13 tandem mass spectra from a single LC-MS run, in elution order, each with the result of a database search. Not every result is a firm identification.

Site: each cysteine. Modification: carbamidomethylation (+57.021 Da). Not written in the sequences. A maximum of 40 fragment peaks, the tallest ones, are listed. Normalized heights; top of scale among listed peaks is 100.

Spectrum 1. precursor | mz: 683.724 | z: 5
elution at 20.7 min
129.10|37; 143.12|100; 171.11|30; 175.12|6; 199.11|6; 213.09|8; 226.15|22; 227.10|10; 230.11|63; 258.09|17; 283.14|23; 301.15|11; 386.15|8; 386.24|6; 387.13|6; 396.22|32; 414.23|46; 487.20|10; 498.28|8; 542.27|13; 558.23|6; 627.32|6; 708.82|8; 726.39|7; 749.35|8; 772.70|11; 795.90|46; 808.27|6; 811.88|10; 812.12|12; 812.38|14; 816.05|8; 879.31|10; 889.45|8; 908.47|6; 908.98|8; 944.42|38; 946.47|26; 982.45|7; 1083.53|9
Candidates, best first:
* AVGDKLPECEAD(-18.01)DGCPKPPEIAHGYVEHSVR - outside chance, 10%
* AVGD(-18.01)KLPECEADDGCPKPPEIAHGYVEHSVR - outside chance, 10%
* AVGDKLPECEADD(-18.01)GCPKPPEIAHGYVEHSVR - outside chance, 10%
Fragment assignments (first sequence): 143.12 -> a2 | 171.11 -> b2 | 175.12 -> y1 | 199.11 -> int PE-CO | 226.15 -> int PK | 227.10 -> int PE | 258.09 -> int CP | 301.15 -> int GDK | 387.13 -> int PEC | 414.23 -> int GDKL | 498.28 -> y4 | 542.27 -> y9^2+ | 627.32 -> y5 | 726.39 -> y6 | 772.70 -> y21^3+ | 795.90 -> y14^2+ | 889.45 -> y7 | 908.47 -> y16^2+ | 908.98 -> y16^2+ iso1 | 944.42 -> y25^3+ | 946.47 -> y8 | 1083.53 -> y9

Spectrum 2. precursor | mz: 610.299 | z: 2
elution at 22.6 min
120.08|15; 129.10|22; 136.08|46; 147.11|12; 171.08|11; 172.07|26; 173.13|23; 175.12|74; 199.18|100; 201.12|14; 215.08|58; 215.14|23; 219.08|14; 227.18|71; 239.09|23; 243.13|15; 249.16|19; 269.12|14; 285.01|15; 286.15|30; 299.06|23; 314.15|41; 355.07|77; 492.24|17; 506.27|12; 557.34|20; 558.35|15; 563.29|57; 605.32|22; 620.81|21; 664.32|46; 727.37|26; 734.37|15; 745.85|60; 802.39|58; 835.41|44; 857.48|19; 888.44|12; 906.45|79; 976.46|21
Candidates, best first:
* (+43.01)-GNVATEISTER - probable, 85%
Protein: Apolipoprotein B-100 (APOB, P04114)
Fragment assignments: 175.12 -> y1 | 215.08 -> b2 | 286.15 -> a3 | 314.15 -> b3 | 492.24 -> y4 | 605.32 -> y5 | 734.37 -> y6 | 835.41 -> y7 | 888.44 -> y8-H2O | 906.45 -> y8

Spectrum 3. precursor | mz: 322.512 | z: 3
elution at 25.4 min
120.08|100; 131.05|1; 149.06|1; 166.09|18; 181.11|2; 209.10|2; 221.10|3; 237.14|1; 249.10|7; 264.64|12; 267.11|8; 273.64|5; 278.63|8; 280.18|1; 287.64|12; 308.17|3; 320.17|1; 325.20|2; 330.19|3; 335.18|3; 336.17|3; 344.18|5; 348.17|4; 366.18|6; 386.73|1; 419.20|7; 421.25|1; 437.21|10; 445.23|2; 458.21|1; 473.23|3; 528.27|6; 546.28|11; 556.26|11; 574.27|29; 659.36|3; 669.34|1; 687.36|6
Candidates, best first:
* EHVAHLLF - secure, 99%
Protein: Alpha-1-acid glycoprotein 2 (ORM2, P19652)
Fragment assignments: 120.08 -> immonium F | 166.09 -> y1 | 181.11 -> int AH-CO | 209.10 -> int AH | 237.14 -> int HV | 249.10 -> b2-H2O | 267.11 -> b2 | 278.63 -> b5-H2O^2+ | 287.64 -> b5^2+ | 308.17 -> int HVA | 335.18 -> b6-H2O^2+ | 344.18 -> b6^2+ | 348.17 -> b3-H2O | 366.18 -> b3 | 419.20 -> b4-H2O | 421.25 -> int VAHL | 437.21 -> b4 | 445.23 -> int HVAH | 546.28 -> a5 | 556.26 -> b5-H2O | 574.27 -> b5 | 659.36 -> a6 | 669.34 -> b6-H2O | 687.36 -> b6

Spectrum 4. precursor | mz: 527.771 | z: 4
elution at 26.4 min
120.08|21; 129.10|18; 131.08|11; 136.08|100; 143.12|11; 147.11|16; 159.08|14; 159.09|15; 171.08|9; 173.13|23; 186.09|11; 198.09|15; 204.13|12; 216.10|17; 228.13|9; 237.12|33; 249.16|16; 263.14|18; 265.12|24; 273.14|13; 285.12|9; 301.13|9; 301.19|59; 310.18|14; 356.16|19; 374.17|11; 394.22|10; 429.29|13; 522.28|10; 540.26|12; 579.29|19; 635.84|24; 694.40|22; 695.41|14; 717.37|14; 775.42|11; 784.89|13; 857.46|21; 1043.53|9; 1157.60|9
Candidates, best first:
* ASQSIN(+0.98)TWLAWYQQKPGK selected as M+1 - uncertain, 55%
* ASQSINTWLAWYQ(+0.98)QKPGK selected as M+1 - outside chance, 15%
* ASQSINTWLAWYQQ(+0.98)KPGK selected as M+1 - outside chance, 10%
Protein: Immunoglobulin kappa light chain (P0DOX7)
Fragment assignments (first sequence): 129.10 -> y1-H2O | 131.08 -> a2 | 136.08 -> immonium Y | 147.11 -> y1 | 159.08 -> b2 | 159.09 -> immonium W | 204.13 -> y2 | 301.19 -> y3 | 356.16 -> b4-H2O | 374.17 -> b4

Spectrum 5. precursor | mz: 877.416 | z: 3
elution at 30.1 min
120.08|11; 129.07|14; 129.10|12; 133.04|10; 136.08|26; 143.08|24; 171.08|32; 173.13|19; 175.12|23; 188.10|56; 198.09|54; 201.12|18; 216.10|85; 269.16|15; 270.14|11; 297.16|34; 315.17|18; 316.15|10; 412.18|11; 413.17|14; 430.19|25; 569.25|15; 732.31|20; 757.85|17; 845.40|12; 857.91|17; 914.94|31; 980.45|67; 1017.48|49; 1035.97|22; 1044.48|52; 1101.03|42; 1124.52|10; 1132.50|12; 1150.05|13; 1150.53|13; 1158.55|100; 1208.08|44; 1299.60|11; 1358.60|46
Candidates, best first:
* NTLYLQ(+0.98)MSSLKSEDTALYYCAR selected as M+2 - probable, 85%
Fragment assignments: 133.04 -> immonium C(cam) | 136.08 -> immonium Y | 175.12 -> y1 | 188.10 -> a2 | 198.09 -> b2-H2O | 216.10 -> b2 | 569.25 -> y4 | 732.31 -> y5 | 845.40 -> y6 | 1017.48 -> y8 | 1132.50 -> y9 | 1150.53 -> y19^2+

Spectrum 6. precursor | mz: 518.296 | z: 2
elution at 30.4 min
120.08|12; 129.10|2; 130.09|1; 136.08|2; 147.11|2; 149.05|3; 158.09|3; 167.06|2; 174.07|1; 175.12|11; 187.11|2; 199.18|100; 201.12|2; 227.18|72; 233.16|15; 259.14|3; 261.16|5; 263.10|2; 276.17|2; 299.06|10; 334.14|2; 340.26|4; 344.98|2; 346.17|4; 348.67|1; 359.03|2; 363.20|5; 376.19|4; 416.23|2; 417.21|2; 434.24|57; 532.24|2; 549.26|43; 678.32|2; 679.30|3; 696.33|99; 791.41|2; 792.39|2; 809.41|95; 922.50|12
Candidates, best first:
* ILLTFS(+27.99)TGR - outside chance, 35%
* ILLT(+27.99)FSTGR - outside chance, 25%
* ILLFT(+27.99)STGR - outside chance, 15%
* ILLTFST(+27.99)GR - outside chance, 10%
Fragment assignments (first sequence): 120.08 -> immonium F | 158.09 -> y1-NH3 | 175.12 -> y1 | 199.18 -> a2 | 227.18 -> b2 | 263.10 -> int FS(+27.99) | 340.26 -> b3 | 348.67 -> y6^2+ | 678.32 -> y6-H2O | 679.30 -> y6-NH3 | 696.33 -> y6 | 791.41 -> y7-H2O | 792.39 -> y7-NH3 | 809.41 -> y7 | 922.50 -> y8

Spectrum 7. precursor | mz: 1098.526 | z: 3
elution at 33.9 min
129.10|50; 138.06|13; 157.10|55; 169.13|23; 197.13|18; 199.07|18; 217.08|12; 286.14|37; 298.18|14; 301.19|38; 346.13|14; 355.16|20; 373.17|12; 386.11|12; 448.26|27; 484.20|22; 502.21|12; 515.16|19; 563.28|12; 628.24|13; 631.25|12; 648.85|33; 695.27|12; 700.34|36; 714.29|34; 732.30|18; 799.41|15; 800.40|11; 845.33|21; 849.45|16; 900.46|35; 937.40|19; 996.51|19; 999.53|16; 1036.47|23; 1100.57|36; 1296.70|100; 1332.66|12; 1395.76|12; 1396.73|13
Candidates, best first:
* (+43.01)-LESEETMVLEAHDAQGDVPVTVTVHDFPGK - probable, 90%
Protein: Complement C3 (C3, P01024)
Fragment assignments: 129.10 -> a1 | 157.10 -> b1 | 169.13 -> int VP-CO | 197.13 -> int VP | 199.07 -> int ES-H2O | 217.08 -> int ES | 286.14 -> b2 | 298.18 -> int PVT | 301.19 -> y3 | 346.13 -> int ESE | 355.16 -> b3-H2O | 373.17 -> b3 | 448.26 -> y4 | 484.20 -> b4-H2O | 502.21 -> b4 | 563.28 -> y5 | 631.25 -> b5 | 648.85 -> y12^2+ | 700.34 -> y6 | 714.29 -> b6-H2O | 732.30 -> b6 | 799.41 -> y7 | 845.33 -> b7-H2O | 900.46 -> y8 | 999.53 -> y9 | 1100.57 -> y10 | 1296.70 -> y12 | 1395.76 -> y13

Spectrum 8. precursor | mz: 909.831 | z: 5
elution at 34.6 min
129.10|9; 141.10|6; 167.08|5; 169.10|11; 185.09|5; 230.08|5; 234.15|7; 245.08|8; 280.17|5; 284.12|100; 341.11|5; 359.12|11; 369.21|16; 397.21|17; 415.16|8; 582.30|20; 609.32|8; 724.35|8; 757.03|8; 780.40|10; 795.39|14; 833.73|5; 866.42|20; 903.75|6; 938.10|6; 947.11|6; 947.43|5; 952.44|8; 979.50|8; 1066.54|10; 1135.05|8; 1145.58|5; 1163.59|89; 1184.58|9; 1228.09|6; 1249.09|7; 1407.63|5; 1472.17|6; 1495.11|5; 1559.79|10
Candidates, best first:
* (+43.01)-LKECCEKPLLEKSHCIAEVENDEMPADLPSLAADFVESK - outside chance, 35%
Fragment assignments: 129.10 -> a1 | 141.10 -> int PA-CO | 167.08 -> int PS-H2O | 169.10 -> int PA | 185.09 -> int PS | 230.08 -> int ND | 234.15 -> y2 | 245.08 -> int DE | 284.12 -> int PAD | 341.11 -> int END-H2O | 359.12 -> int END | 369.21 -> int PSLA | 397.21 -> b3-NH3 | 415.16 -> int MPAD | 582.30 -> y11^2+ | 609.32 -> y5 | 724.35 -> y6 | 757.03 -> b18^3+ | 780.40 -> y15^2+ | 795.39 -> y7 | 866.42 -> y8 | 952.44 -> b23^3+ | 979.50 -> y9 | 1066.54 -> y10 | 1135.05 -> b18^2+ | 1145.58 -> y11-H2O | 1163.59 -> y11 | 1184.58 -> b19^2+ | 1249.09 -> b20^2+ | 1559.79 -> y15

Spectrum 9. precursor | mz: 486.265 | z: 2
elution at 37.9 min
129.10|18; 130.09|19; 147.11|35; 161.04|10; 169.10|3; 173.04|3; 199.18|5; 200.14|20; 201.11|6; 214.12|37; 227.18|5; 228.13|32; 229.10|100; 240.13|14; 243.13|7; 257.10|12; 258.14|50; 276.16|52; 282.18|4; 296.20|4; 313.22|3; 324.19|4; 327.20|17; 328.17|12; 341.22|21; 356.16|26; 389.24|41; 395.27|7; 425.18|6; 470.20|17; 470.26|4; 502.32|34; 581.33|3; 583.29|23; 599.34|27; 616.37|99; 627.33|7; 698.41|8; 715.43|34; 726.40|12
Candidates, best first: no peptide assigned

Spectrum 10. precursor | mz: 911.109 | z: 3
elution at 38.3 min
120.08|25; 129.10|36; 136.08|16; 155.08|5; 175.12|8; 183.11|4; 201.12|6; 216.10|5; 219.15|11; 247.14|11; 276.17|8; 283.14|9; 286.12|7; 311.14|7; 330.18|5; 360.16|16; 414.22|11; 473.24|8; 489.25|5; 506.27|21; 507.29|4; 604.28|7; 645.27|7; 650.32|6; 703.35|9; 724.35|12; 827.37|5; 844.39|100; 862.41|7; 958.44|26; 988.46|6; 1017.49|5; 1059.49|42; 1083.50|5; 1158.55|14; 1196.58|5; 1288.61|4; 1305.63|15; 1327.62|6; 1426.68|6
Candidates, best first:
* YFKPGMPFDLMVFVTNPD(-18.01)GSPAYR - probable, 85%
Protein: Complement C3 (C3, P01024)
Fragment assignments: 120.08 -> immonium F | 136.08 -> immonium Y | 155.08 -> int PG | 175.12 -> y1 | 183.11 -> int VT-H2O | 201.12 -> int VT | 216.10 -> int TN | 219.15 -> int VF-CO | 247.14 -> int VF | 276.17 -> int FK | 283.14 -> a2 | 286.12 -> int PGM | 311.14 -> b2 | 360.16 -> int PFD | 414.22 -> int KPGM | 473.24 -> int PFDL | 489.25 -> y4-NH3 | 506.27 -> y4 | 604.28 -> int PFDLM | 645.27 -> int PGMPFD | 650.32 -> y6 | 703.35 -> int PFDLMV | 724.35 -> b6 | 827.37 -> y8-NH3 | 844.39 -> y8 | 958.44 -> y9 | 1059.49 -> y10 | 1083.50 -> b9 | 1158.55 -> y11 | 1196.58 -> b10 | 1305.63 -> y12 | 1327.62 -> b11 | 1426.68 -> b12

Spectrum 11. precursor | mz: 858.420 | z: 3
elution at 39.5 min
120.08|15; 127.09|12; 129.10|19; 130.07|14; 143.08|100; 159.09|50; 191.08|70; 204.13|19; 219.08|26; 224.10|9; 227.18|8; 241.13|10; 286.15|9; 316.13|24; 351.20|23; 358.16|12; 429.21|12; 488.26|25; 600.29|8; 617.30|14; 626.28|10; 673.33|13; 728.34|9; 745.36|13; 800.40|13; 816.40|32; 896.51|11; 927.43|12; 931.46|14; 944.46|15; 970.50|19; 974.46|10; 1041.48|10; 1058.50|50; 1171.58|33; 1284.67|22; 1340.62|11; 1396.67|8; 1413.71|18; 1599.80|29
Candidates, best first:
* SMGGK(+43.01)EDLIWELLNQAQEHFGK - probable, 85%
Protein: Serotransferrin (TF, P02787)
Fragment assignments: 120.08 -> immonium F | 129.10 -> y1-H2O | 159.09 -> immonium W | 191.08 -> a2 | 204.13 -> y2 | 219.08 -> b2 | 227.18 -> int LI | 286.15 -> int GGK(+43.01) | 316.13 -> int WE | 351.20 -> y3 | 358.16 -> int EDL | 429.21 -> int IWE | 488.26 -> y4 | 617.30 -> y5 | 728.34 -> y6-NH3 | 745.36 -> y6 | 800.40 -> y13^2+ | 816.40 -> y7 | 927.43 -> y8-NH3 | 944.46 -> y8 | 974.46 -> b9 | 1041.48 -> y9-NH3 | 1058.50 -> y9 | 1171.58 -> y10 | 1284.67 -> y11 | 1396.67 -> y12-NH3 | 1413.71 -> y12 | 1599.80 -> y13

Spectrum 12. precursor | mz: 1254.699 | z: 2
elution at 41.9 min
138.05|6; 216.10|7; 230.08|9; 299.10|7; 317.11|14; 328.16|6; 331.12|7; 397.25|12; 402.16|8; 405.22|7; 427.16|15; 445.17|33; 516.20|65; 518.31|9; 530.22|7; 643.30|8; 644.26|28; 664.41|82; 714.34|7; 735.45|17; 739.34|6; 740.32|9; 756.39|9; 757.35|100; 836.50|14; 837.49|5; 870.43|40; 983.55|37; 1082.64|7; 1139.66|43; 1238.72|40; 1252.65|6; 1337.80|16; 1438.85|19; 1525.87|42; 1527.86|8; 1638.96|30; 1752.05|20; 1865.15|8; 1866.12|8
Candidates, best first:
* (+43.01)-ADSQAQLLLSTVVGVFTAPGLHLK - probable, 90%
Protein: Angiotensinogen (AGT, P01019)
Fragment assignments: 216.10 -> int SQ | 230.08 -> b2 | 299.10 -> b3-H2O | 317.11 -> b3 | 328.16 -> int QAQ | 331.12 -> int DSQ | 397.25 -> y3 | 402.16 -> int DSQA | 405.22 -> int PGLH | 427.16 -> b4-H2O | 445.17 -> b4 | 516.20 -> b5 | 518.31 -> int PGLHL | 644.26 -> b6 | 664.41 -> y6 | 735.45 -> y7 | 739.34 -> b7-H2O | 740.32 -> b7-NH3 | 757.35 -> b7 | 836.50 -> y8 | 870.43 -> b8 | 1082.64 -> y10 | 1139.66 -> y11 | 1238.72 -> y12 | 1252.65 -> b12-H2O | 1337.80 -> y13 | 1438.85 -> y14 | 1525.87 -> y15 | 1638.96 -> y16 | 1752.05 -> y17

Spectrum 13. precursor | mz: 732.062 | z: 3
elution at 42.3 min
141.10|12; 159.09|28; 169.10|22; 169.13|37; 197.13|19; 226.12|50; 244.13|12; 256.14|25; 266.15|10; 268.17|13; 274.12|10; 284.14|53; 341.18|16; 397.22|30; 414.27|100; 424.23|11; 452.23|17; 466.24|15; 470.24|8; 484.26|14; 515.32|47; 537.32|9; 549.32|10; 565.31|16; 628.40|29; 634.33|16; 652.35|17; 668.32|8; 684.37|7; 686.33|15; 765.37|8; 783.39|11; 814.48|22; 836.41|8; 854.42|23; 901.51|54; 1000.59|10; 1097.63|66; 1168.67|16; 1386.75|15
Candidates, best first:
* (+43.01)-SLPAPWLSMAPVSWITPGLK - probable, 85%
Protein: Alpha-1B-glycoprotein (A1BG, P04217)
Fragment assignments: 141.10 -> int PA-CO | 159.09 -> immonium W | 169.10 -> int PA | 169.13 -> int PV-CO | 197.13 -> int PV | 226.12 -> b2-H2O | 244.13 -> b2 | 266.15 -> int PAP | 268.17 -> int APV | 274.12 -> int SW | 341.18 -> b3 | 397.22 -> int PWL | 414.27 -> y4 | 452.23 -> int PAPW | 470.24 -> int PVSW | 515.32 -> y5 | 549.32 -> y10^2+ | 565.31 -> int PAPWL | 628.40 -> y6 | 652.35 -> int PAPWLS | 684.37 -> int PVSWIT | 686.33 -> int PWLSMA | 814.48 -> y7 | 901.51 -> y8 | 1000.59 -> y9 | 1097.63 -> y10 | 1168.67 -> y11 | 1386.75 -> y13

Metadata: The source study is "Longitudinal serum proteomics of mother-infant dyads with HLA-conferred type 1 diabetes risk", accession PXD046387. Biological source: Homo sapiens. Conditions of this sample: material: serum; clinical group: HLA-conferred type 1 diabetes risk; time: time of delivery. Proteolytic enzyme: trypsin. Precursors were fragmented using HCD; instrument: Q Exactive HF.